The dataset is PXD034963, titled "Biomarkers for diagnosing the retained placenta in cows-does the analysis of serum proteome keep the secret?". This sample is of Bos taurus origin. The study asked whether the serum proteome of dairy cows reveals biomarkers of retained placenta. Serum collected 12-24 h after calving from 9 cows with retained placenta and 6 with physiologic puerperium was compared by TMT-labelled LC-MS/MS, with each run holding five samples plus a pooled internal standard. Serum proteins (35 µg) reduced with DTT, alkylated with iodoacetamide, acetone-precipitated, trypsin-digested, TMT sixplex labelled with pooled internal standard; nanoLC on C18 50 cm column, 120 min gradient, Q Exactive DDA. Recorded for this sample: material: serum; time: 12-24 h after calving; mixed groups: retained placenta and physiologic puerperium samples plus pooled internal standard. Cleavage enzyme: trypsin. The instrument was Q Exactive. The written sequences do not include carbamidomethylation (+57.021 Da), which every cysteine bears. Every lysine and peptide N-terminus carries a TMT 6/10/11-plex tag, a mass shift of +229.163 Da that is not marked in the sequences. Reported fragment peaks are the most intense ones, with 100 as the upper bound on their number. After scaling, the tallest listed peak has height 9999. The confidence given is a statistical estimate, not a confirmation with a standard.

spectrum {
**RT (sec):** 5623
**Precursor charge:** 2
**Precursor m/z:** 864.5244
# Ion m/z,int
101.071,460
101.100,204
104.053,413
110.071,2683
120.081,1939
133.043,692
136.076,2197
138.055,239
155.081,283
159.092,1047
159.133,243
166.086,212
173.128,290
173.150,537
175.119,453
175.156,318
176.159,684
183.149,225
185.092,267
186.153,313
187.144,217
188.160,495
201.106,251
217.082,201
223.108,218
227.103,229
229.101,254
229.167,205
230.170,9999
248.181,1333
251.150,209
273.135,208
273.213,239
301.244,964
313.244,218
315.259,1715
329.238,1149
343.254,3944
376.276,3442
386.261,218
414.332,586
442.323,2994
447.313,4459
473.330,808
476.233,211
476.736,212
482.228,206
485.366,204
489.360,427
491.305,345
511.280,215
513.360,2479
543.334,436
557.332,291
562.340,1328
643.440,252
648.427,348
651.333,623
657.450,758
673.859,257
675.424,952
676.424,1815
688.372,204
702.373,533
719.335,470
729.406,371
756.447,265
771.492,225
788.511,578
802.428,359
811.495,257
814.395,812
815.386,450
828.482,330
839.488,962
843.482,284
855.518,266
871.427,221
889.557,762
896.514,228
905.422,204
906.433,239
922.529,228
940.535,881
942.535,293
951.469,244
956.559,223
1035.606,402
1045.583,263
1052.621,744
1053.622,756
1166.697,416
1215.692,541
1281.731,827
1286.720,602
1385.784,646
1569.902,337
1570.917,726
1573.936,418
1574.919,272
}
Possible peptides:
  LVAYYTLIN[Deamidated]AK, confident
Mods: deamidation on N9
Theoretical neutral mass: 1727.0275 Da
Cleavages seen: 10 of 10
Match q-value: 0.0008
Protein match: Complement C3 (C3, Q2UVX4)
Protein's organism: Bos taurus
Neutral mass: 1727.034 Da
Residues whose order the peaks leave open: none
Peak labels:
136.076	immonium Y
230.170	cleaved tag
315.259	a1+
343.254	b1+
376.276	y1+
414.332	a2+
442.323	b2+
447.313	y2+
485.366	a3+
513.360	b3+
562.340	y3+
648.427	a4+
675.424	y4+
676.424	b4+
788.511	y5+
811.495	a5+
839.488	b5+
855.518	precursor-H2O++
889.557	y6+
922.529	b6-H2O+
940.535	b6+
1035.606	b7-H2O+
1052.621	y7+
1053.622	b7+
1166.697	b8+
1215.692	y8+
1281.731	b9+
1286.720	y9+
1385.784	y10+